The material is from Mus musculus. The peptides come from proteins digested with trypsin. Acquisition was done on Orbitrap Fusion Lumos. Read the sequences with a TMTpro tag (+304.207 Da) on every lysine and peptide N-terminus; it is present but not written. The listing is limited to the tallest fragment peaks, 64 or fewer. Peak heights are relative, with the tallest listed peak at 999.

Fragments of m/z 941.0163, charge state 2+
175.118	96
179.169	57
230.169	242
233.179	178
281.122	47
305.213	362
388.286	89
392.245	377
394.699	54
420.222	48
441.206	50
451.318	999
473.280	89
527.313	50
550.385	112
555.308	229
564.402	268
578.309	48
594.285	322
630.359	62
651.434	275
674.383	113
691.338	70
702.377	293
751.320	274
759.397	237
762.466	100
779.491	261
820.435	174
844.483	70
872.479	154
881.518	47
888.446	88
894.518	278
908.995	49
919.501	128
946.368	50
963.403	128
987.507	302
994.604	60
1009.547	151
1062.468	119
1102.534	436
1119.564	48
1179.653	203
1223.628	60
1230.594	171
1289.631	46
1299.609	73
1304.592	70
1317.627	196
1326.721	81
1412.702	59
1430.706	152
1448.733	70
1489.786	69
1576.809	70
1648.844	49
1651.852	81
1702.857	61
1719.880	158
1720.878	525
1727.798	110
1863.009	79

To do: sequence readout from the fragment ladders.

For the precursor at m/z 941.0163 in charge state 2+, the neutral mass is 1880.018 Da.

The y series is read from the C-terminus and starts from water plus a proton (19.018):
y1 451.318: +432.300 = K(+304.21)
y2 564.402: +113.084 = L/I
y3 651.434: +87.032 = S
y4 779.491: +128.057 = Q
y5 894.518: +115.027 = D
y6 1009.547: +115.029 = D
y8 1179.653: +170.106 = a gap that may be A + V, or G + L/I (this step gives no order)
y9 1326.721: +147.068 = F
y10 1489.786: +163.065 = Y
Remaining mass between the last y ion and MH+: 391.24 = S with the terminal +304.21

b ions in order from the N-terminus, measured from a proton (1.007):
b1 392.245: +391.238 = S with the terminal +304.21
b2 555.308: +163.063 = Y
b3 702.377: +147.069 = F
b4 759.397: +57.020 = G
b5 872.479: +113.082 = L/I
b6 987.507: +115.028 = D
b7 1102.534: +115.027 = D
b8 1230.594: +128.060 = Q
b9 1317.627: +87.033 = S
b10 1430.706: +113.079 = L/I
Taking water and the last b ion from MH+ leaves 432.31 = K(+304.21)

Matched peptide: SYFGLDDQSIK. Calculated mass: 1880.018 Da. Note that the steps do not separate L from I.

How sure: secure, 99%
Annotated peaks:
y1+ 451.318
y2+ 564.402
y3+ 651.434
y4+ 779.491
y5+ 894.518
y6+ 1009.547
y8+ 1179.653
y9+ 1326.721
y10+ 1489.786
b1+ 392.245
b2+ 555.308
b3+ 702.377
b4+ 759.397
b5+ 872.479
b6+ 987.507
b7+ 1102.534
b8+ 1230.594
b9+ 1317.627
b10+ 1430.706
y4-NH3+ 762.466
b9-H2O+ 1299.609
b10-H2O+ 1412.702
a2+ 527.313
a3+ 674.383
a5+ 844.483
a9+ 1289.631
intact tag 305.213